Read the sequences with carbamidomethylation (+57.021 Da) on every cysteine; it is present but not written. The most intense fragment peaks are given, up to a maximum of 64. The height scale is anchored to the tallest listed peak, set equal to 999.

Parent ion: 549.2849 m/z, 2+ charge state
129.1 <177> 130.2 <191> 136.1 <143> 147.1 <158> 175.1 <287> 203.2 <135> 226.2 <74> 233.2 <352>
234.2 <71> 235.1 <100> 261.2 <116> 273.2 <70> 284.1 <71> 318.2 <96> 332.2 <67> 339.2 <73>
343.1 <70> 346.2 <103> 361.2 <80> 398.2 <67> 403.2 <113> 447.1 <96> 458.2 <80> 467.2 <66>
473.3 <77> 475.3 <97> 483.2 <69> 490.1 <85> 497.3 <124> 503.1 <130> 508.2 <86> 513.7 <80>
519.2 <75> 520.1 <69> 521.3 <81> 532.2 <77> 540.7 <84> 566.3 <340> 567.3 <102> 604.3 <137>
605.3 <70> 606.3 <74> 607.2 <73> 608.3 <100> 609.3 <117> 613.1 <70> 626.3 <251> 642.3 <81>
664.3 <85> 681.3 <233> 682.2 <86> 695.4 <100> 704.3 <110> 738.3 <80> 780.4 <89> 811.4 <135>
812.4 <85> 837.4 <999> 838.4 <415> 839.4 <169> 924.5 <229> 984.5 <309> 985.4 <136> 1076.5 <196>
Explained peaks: 136.1: imm Y, 175.1: y1, 233.2: a2, 261.2: b2, 273.2: y2-NH3, 318.2: b3, 332.2: y5-H2O 2+, 403.2: y3, 532.2: b5, 566.3: y4, 567.3: y4 13C, 664.3: y5-NH3, 681.3: y5, 682.2: y5 13C, 695.4: b6, 780.4: y6, 837.4: y7, 838.4: y7 13C, 984.5: y8, 985.4: y8 13C
Suggested sequence: IFGVDYIDR (0.99)
Formula: C51H76N12O15 | Precursor error: -0.1 ppm | Taxon: Trichodesmium erythraeum | Observed mass: 1096.555 Da | Stretches of unproven order: I7-D8

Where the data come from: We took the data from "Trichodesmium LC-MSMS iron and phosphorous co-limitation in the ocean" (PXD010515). The sample is from Trichodesmium erythraeum IMS101. Experimental condition: strain: IMS101. Proteins were cut into peptides with trypsin. Run on Orbitrap Fusion. Expect fragment mass errors of up to 0.5 m/z.